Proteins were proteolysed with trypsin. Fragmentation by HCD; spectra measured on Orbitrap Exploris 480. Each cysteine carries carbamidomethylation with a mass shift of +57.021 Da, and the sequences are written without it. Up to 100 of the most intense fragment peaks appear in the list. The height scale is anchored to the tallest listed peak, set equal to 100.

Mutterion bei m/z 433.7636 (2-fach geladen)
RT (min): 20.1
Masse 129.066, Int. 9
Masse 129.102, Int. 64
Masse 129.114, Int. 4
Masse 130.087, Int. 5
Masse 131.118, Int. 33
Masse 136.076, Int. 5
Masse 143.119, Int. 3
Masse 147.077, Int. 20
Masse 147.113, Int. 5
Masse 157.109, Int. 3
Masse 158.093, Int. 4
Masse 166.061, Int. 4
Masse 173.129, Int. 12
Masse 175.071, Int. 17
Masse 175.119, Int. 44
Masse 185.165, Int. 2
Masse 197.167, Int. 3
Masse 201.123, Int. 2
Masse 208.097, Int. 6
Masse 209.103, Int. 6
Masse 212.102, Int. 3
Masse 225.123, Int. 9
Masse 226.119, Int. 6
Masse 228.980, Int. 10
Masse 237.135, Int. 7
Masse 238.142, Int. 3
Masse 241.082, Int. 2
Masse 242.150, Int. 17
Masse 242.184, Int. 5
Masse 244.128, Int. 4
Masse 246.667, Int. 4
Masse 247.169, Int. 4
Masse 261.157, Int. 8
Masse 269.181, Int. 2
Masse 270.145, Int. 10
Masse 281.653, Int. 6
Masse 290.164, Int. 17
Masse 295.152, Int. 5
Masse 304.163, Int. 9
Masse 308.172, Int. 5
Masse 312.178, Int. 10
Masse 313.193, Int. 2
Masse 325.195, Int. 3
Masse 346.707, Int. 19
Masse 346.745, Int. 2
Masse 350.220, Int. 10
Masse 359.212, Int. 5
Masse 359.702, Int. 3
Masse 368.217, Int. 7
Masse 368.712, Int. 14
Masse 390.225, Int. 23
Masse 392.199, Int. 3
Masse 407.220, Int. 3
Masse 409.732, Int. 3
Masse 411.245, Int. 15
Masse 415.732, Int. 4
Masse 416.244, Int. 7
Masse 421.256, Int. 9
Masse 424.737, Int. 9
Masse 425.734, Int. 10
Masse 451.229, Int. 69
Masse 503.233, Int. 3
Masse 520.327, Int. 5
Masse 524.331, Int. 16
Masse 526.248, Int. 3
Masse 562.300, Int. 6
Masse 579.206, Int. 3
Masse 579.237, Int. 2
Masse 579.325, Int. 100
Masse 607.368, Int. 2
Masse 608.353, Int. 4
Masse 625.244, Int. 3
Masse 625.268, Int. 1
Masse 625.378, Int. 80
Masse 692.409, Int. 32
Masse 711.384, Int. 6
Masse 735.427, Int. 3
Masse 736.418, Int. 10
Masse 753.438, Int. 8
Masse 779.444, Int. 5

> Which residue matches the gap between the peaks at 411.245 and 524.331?
The residue mass of leucine or isoleucine (L/I) is 113.084, which matches the gap of 113.086.

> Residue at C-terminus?
R (arginine).

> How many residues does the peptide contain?
Residues: 7.

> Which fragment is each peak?
129.114: immonium R, 157.109: y1-18, 158.093: y1-17, 175.119: y1, 225.123: b2-17, 242.150: b2, 295.152: y2-17, 312.178: y2, 313.193: y5(2+), 346.707: b6(2+), 350.220: internal IVH, 368.217: y6-18(2+), 368.712: y6-17(2+), 411.245: y3, 524.331: y4, 607.368: y5-18, 608.353: y5-17, 625.378: y5, 692.409: b6, 735.427: y6-18, 736.418: y6-17, 753.438: y6

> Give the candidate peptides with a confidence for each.
LQTIVHR (99%)

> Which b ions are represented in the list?
b2 and b6.

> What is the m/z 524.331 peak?
Peak at m/z 524.331, assigned y4: the last 4 residues (IVHR), charge 1+.

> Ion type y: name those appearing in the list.
y1, y2, y3, y4, y5 and y6.

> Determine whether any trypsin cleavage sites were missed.
Zero missed sites.